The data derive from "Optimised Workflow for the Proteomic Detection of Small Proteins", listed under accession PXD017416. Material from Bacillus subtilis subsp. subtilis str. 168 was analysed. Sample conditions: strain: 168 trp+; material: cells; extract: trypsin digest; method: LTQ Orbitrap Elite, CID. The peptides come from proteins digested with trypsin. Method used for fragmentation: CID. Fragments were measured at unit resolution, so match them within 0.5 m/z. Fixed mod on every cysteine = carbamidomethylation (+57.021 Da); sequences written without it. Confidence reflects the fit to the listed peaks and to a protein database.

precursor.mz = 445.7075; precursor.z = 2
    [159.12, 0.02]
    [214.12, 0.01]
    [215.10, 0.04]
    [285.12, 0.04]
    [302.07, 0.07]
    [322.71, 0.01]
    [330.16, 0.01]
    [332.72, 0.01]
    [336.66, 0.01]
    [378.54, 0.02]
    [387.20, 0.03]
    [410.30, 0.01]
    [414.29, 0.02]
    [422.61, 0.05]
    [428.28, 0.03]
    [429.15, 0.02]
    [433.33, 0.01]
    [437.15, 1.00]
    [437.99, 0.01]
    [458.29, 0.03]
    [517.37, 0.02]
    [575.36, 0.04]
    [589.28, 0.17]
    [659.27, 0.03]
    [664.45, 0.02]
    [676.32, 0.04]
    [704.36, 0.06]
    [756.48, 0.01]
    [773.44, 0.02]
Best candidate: WDMKDPV
Match probability: 0.99
Close rivals: none found
PTMs: none; Molecular formula: C40H59N9O12S; Protein: Uncharacterized protein YslB (yslB, P42955); Precursor neutral mass: 889.400 Da; Residues whose order the peaks leave open: none
Peak assignments: {"y2": 215.10, "b2-NH3": 285.12, "b2": 302.07, "y3": 330.16, "b6(2+)": 387.20, "precursor-H2O(2+)": 437.15, "y4": 458.29, "y5": 589.28, "b5-NH3": 659.27, "b5": 676.32, "y6": 704.36}